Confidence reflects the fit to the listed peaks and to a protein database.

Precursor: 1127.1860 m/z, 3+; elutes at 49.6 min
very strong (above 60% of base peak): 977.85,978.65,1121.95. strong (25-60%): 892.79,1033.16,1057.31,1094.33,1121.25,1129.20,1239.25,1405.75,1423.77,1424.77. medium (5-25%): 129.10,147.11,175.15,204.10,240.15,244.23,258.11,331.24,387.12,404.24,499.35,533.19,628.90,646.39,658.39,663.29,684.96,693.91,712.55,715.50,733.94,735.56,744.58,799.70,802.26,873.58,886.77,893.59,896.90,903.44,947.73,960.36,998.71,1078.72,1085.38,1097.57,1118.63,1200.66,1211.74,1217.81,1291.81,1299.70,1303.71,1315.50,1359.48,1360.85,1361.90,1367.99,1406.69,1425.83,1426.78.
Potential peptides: {"AGEEDRGQLEDDAVYEDQSQKLQELEQEK": "99%"}
Matched intensity: 37%; Backbone bonds with an ion: 17 of 28; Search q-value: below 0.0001; Protein: LIM domain only 7 (Lmo7, A0AAQ4VMW3); Organism: Mus musculus; Order taken from the database: A1-G2, Q8-E10, V14-D17, Q18-Q20, K21-L22, Q23-E24, Q27-E28
Fragment ions:
| m/z | ion |
|---|---|
| 129.10 | b2 |
| 147.11 | y1 |
| 240.15 | b3-H2O |
| 258.11 | b3 |
| 387.12 | b4 |
| 404.24 | y3 |
| 533.19 | y4 |
| 646.39 | y5 |
| 658.39 | b6 or b12²⁺ |
| 693.91 | b13²⁺ |
| 715.50 | b7 |
| 744.58 | y12²⁺ |
| 903.44 | y7 |
| 960.36 | y24³⁺ |
| 998.71 | y25³⁺ or y8-H2O |
| 1033.16 | y17²⁺ |
| 1078.72 | b28³⁺ or y27-H2O³⁺ |
| 1085.38 | b10 |
| 1118.63 | b20²⁺ |
| 1121.25 | p-H2O³⁺ |
| 1200.66 | b11 |
| 1239.25 | b22²⁺ |
| 1315.50 | b12 |
| 1359.48 | y11 or b24-NH3²⁺ |
| 1361.90 | y23²⁺ |
| 1367.99 | b24²⁺ |
| 1423.77 | b25²⁺ |

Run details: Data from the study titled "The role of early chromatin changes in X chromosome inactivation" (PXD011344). Species: Mus musculus. Proteolysis was carried out with trypsin. The measurements used Orbitrap Fusion as the mass spectrometer and HCD for fragmentation. Fragment tolerance: 0.5 m/z.